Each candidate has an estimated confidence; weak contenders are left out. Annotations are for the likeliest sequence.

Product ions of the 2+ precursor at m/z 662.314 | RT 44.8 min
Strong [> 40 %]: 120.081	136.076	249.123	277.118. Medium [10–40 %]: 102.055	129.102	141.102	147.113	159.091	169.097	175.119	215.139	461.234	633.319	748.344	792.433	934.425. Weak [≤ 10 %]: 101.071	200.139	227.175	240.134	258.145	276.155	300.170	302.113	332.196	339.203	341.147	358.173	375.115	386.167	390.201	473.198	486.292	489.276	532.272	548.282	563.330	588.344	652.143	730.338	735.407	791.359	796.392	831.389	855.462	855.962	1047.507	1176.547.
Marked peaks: {"y1 +K": 147.113, "y2 +E": 276.155, "y4 +GQ": 461.234, "y5 +A": 532.272, "y6 +T": 633.319, "y7 +D": 748.344, "y8 +W": 934.425, "y9 +I": 1047.507, "y10 +E": 1176.547, "b2 +FE": 277.118, "b3 +I": 390.201, "y1-H2O": 129.102, "y2-H2O": 258.145, "y7-H2O": 730.338, "a2": 249.123, "int. IW": 300.170, "int. WD": 302.113, "int. TAGQ": 358.173, "int. AGQE": 386.167, "imm(Q)": 101.071, "imm(E)": 102.055, "imm(F)": 120.081, "imm(W)": 159.091}
Top candidate: FEIWDTAGQEK
How sure: 99%
Chemical formula: C60H86N14O20; Theoretical neutral mass: 1322.6143 Da; Share of listed intensity explained: 73%; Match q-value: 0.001; Neutral mass: 1322.613 Da

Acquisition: Sample species: Bos taurus. Genome-centric metaproteomics of rumen fluid from lactating dairy cows and goats fed a control hay/concentrate diet or a diet supplemented with corn oil and wheat starch, which lowers methane emission. The study asks what metabolic niches rumen ciliate protozoa occupy relative to bacteria and how diet shifts them; an independent bull feeding dataset was used for validation. The protease used was trypsin. Acquired on Q Exactive HF.